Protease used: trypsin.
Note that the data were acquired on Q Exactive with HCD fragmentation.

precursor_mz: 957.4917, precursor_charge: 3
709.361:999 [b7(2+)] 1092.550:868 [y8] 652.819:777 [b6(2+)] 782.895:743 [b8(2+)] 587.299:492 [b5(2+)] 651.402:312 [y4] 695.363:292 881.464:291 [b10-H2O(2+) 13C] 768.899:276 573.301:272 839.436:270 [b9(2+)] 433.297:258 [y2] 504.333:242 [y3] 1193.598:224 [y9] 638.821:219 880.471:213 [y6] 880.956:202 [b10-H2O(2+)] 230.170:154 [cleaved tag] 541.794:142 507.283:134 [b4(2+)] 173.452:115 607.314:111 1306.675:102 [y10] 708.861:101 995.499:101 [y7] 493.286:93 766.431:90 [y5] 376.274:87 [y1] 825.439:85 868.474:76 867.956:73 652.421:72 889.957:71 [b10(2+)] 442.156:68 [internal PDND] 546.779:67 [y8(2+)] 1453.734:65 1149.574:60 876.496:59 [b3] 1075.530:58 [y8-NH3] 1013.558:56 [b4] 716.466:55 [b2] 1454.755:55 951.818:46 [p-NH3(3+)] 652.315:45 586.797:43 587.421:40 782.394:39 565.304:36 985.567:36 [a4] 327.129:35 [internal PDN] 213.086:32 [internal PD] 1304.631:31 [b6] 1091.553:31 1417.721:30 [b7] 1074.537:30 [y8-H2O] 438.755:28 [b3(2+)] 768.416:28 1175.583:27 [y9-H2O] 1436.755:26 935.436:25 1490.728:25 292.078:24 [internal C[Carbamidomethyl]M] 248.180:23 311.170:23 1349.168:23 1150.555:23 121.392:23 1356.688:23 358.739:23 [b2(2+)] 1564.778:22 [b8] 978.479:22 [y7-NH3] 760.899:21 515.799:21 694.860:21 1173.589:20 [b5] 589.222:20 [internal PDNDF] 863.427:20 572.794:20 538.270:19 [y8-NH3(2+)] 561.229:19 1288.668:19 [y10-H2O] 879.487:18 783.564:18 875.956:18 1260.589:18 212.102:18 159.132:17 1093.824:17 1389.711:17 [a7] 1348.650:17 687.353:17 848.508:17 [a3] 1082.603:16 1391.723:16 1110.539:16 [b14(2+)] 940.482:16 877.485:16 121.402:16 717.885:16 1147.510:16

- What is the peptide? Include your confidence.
  [TMT6plex]-K[TMT6plex]EC[Carbamidomethyl]HC[Carbamidomethyl]MLFLTPDNDFAGK[TMT6plex]
Match probability: 0.99
Competing matches: -

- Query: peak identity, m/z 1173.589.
  For m/z 1173.589, the assignment is b5: the first 5 residues (KECHC), charge 1+.

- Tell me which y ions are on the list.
  y1, y2, y3, y4, y5, y6, y7, y8, y9 and y10.

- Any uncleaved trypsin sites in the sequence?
  It contains 1, located after K1.